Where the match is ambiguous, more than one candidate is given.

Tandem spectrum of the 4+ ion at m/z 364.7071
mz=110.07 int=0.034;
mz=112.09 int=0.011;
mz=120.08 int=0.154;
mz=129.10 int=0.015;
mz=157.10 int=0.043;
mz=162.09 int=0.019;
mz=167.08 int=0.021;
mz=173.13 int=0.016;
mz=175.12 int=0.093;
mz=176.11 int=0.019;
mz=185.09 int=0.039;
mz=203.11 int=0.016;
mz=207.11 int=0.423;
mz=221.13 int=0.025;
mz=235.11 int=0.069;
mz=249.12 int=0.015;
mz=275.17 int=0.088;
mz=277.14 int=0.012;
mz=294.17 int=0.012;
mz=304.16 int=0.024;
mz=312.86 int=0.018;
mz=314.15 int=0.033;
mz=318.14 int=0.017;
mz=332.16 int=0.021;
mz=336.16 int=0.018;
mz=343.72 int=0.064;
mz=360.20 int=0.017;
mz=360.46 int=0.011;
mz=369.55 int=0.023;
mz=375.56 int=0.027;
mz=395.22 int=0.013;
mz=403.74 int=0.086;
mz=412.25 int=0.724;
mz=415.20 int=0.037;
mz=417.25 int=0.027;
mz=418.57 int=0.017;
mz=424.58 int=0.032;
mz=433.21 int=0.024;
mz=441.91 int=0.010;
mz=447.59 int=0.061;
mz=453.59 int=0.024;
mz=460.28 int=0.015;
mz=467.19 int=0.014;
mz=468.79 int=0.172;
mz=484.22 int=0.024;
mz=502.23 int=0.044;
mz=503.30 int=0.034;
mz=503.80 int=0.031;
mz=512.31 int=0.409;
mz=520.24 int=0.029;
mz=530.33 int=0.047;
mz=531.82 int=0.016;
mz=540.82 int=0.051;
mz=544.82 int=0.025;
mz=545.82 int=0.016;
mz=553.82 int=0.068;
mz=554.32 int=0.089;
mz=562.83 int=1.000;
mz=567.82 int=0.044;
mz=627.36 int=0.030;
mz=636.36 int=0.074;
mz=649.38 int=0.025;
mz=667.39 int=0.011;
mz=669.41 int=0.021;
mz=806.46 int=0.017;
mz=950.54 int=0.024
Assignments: 175.12 = y_1 +R | 304.16 = y_2 +E | 417.25 = y_3 +L | 530.33 = y_4 +I | 343.72 = y_5++ +R | 412.25 = y_6++ +H | 275.17 = y_6+++ | 468.79 = y_7++ +I | 312.86 = y_7+++ | 512.31 = y_8++ +S | 562.83 = y_9++ +T | 375.56 = y_9+++ | 636.36 = y_10++ +F | 424.58 = y_10+++ | 453.59 = y_11+++ +S | 185.09 = b_2 +PS | 332.16 = b_3 +F | 433.21 = b_4 +T | 520.24 = b_5 +S | 669.41 = y_5-NH3 | 806.46 = y_6-NH3 | 403.74 = y_6-NH3++ | 460.28 = y_7-NH3++ | 503.30 = y_8-H2O++ | 503.80 = y_8-NH3++ | 553.82 = y_9-H2O++ | 554.32 = y_9-NH3++ | 627.36 = y_10-H2O++ | 167.08 = b_2-H2O | 314.15 = b_3-H2O | 415.20 = b_4-H2O | 502.23 = b_5-H2O | 567.82 = b_10-H2O++ | 157.10 = a_2 | 360.20 = precursor-H2O++++ | 207.11 = int SF-CO | 221.13 = int FT-CO | 235.11 = int SF | 249.12 = int FT | 294.17 = int HR | 318.14 = int SFT-H2O | 336.16 = int SFT | 110.07 = imm H | 112.09 = imm R-NH3 | 120.08 = imm F | 360.46 = precursor-H2O++++ isotope
Peptide: PSFTSIHRILER 0.99
Modified residues: none; Calculated monoisotopic mass: 1454.7994 Da; Precursor mass error: -0.1 ppm; Explained intensity: 91%; Bond coverage: 11 of 11; Observed mass: 1454.799 Da; Order not fixed by the main ion series: none

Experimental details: Experimental condition: run type: standard. The method of fragmentation was HCD. These are synthetic peptides, not a digest.